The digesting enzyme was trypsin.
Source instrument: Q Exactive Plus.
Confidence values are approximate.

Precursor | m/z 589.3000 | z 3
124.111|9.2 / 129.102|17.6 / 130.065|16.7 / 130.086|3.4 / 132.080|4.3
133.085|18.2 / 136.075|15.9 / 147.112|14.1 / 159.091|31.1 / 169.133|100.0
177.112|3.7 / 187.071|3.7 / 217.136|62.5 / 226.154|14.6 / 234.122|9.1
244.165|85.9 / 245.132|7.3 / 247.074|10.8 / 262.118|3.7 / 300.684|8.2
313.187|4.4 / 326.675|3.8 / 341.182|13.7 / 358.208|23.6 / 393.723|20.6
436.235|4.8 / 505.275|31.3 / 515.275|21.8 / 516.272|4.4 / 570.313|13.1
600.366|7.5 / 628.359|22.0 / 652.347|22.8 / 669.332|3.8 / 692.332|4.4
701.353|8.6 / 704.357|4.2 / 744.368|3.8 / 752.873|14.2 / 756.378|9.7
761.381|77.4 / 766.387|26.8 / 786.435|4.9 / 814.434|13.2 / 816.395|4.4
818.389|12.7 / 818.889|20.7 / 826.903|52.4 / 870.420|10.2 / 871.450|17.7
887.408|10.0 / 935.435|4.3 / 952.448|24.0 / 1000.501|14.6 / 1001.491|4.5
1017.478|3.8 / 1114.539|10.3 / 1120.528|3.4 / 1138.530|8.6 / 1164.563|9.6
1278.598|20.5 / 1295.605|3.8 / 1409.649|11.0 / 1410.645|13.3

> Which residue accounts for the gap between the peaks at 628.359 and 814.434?
Difference 186.075, in line with tryptophan (W) (residue mass 186.079).

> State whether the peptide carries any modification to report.
No, none.

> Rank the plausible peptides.
LMNRLWGENFFNPK - near certain, 99%

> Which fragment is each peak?
147.112 is y1 | 244.165 is y2 | 358.208 is y3 | 505.275 is y4 | 652.347 is y5 | 326.675 is y5^2 | 766.387 is y6 | 952.448 is y8 | 1138.530 is y9 | 704.357 is y11^2 | 761.381 is y12^2 | 826.903 is y13^2 | 245.132 is b2 | 515.275 is b4 | 628.359 is b5 | 814.434 is b6 | 436.235 is b7^2 | 1000.501 is b8 | 1114.539 is b9 | 129.102 is y1-18 | 130.086 is y1-17 | 226.154 is y2-18 | 341.182 is y3-17 | 1120.528 is y9-18 | 818.389 is y13-17^2 | 217.136 is a2 | 600.366 is a5 | 187.071 is internal GE | 234.122 is internal NF-28 | 262.118 is internal NF | 570.313 is internal NRLW | 159.091 is imm(W) | 818.889 is y13-17^2 M+1

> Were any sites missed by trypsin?
The chain stayed uncut after R4, which makes 1.